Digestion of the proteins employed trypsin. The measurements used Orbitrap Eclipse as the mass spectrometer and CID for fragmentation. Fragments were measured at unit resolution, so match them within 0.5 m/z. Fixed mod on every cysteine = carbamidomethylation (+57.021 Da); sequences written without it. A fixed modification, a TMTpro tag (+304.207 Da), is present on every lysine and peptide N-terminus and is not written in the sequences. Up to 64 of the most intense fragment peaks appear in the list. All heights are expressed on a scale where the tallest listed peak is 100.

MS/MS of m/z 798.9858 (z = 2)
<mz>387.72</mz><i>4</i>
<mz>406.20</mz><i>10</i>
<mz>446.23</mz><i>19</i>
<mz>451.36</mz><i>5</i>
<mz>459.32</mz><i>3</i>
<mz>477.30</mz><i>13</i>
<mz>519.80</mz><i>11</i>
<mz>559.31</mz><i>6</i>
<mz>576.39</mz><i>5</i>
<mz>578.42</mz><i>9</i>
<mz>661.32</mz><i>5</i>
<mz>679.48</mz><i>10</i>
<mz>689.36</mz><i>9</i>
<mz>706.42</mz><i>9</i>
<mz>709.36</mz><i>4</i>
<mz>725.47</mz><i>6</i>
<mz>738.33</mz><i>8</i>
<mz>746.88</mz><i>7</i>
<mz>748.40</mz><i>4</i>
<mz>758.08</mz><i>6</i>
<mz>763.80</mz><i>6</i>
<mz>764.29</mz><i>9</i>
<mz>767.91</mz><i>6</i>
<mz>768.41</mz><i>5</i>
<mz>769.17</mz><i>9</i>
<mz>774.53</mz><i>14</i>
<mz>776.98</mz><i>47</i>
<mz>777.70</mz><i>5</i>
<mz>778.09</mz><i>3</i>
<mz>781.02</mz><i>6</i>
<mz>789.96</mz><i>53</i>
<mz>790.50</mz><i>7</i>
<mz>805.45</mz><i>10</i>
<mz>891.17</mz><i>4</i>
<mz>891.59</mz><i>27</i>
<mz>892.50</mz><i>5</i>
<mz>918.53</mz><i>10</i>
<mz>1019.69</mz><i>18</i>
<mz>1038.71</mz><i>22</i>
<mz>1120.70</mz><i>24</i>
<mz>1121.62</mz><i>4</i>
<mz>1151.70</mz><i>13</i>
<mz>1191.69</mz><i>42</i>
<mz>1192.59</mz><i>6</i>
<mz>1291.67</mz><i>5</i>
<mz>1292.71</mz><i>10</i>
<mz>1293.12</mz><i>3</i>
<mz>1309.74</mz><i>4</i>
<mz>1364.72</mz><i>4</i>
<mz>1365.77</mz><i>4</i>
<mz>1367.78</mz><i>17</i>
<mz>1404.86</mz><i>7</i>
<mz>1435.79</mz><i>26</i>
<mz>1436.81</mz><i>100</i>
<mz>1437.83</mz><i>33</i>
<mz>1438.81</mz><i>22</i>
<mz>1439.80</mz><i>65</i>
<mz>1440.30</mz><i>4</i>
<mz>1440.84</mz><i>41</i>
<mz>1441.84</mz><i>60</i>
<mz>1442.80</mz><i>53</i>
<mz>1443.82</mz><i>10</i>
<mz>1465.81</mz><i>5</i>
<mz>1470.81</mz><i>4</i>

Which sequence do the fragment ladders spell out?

With a charge of 2+, the precursor at m/z 798.9858 amounts to 1595.957 Da as a neutral molecule.

y series from the C-terminal end, starting value H2O + H+ (19.018):
y? 446.23: +427.21 = unidentified residues
y? 559.31: +113.08 = L/I
y? 706.42: +147.11 = F
y? 805.45: +99.03 = V
y? 918.53: +113.08 = L/I
y? 1019.69: +101.16 = T
y? 1120.70: +101.01 = T
y? 1191.69: +70.99 = A
What remains between the final y ion and the whole peptide (MH+)? 405.27 = T with the terminal +304.21

b series, reading in from the N-terminus, initial value a proton (1.007):
b1 406.20: +405.19 = T with the terminal +304.21
b2 477.30: +71.10 = A
b3 578.42: +101.12 = T
b4 679.48: +101.06 = T
b6 891.59: +212.11 = possibly D + P, or L/I + V (order not shown)
b7 1038.71: +147.12 = F
b8 1151.70: +112.99 = L/I
b10 1309.74: +158.04 = possibly A + S, or G + T (order not shown)
Going from the last b ion to the whole peptide (MH+ minus water): 269.21 = possibly L/I + R (order not shown)

Sequence with mass gaps: TATTLVFL<gap 158.04><gap 269.21>. Leu and Ile weigh the same, so both are written L.

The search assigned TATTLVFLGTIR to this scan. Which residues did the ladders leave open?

- GT: calculated 158.069, observed 158.04
- IR: calculated 269.185, observed 269.21
Total: 1595.957 Da calculated, 1595.957 Da from the precursor.

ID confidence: 99%
Interpreted peaks:
b1: 406.20
y4: 446.23
b2-H2O: 459.32
b2: 477.30
y5: 559.31
b3: 578.42
b4-H2O: 661.32
b4: 679.48
y6-NH3: 689.36
y6: 706.42
b5-H2O: 774.53
p-H2O++: 789.96
y7: 805.45
b6: 891.59
b6 13C: 892.50
y8: 918.53
y9: 1019.69
b7: 1038.71
y10: 1120.70
y10 13C: 1121.62
b8: 1151.70
y11: 1191.69
y11 13C: 1192.59
b10-H2O: 1291.67
b10: 1309.74
b11-H2O: 1404.86